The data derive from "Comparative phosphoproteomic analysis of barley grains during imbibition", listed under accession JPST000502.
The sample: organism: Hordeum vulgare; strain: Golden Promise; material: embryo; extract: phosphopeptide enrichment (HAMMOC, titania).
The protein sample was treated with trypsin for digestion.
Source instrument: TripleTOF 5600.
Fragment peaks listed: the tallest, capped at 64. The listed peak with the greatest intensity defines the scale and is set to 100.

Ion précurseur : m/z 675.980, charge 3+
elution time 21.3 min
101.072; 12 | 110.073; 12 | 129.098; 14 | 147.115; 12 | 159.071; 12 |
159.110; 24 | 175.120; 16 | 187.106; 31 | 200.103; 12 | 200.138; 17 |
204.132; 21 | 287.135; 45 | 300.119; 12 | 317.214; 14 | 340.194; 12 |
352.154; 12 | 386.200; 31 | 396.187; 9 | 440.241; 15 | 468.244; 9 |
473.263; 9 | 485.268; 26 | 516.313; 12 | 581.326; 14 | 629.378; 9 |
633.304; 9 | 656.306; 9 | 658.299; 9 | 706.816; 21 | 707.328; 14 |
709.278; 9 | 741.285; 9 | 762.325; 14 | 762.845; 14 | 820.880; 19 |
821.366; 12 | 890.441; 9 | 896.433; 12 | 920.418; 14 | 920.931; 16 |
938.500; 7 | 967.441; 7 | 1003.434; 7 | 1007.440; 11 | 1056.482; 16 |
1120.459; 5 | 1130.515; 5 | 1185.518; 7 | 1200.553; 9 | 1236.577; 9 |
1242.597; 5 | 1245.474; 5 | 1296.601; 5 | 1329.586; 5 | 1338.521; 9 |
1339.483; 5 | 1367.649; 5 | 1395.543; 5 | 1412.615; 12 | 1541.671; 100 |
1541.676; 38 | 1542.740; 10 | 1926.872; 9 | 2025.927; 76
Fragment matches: y_1 +K 147.115, y_2 +G 204.132, y_3 +I 317.214, y_3(2+) 159.110, y_5 +TY 581.326, y_8 +PC[Glutathione]V 1185.518, y_10 +SG 1329.586, y_12 +PD 1541.671, y_13(2+) +V 820.880, y_15(2+) +AQ 920.418, y_16 +S 1926.872, b_2 +VS 187.106, b_4 +AQ 386.200, b_5 +V 485.268, y_12-H2O(2+) 762.325, b_5-NH3 468.244, int(SAQ) 287.135, int(PDS) 300.119
Best hit: VSAQVPDSGPC[Glutathione]VTYIGK
Chance of being right: 0.85
Calculated monoisotopic mass: 2024.9183 Da
Share of listed intensity explained: 42%
Backbone bonds with an ion: 10 of 16
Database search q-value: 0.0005
Order taken from the database: A3-Q4, P6-D7, S8-G9, P10-V12, T13-Y14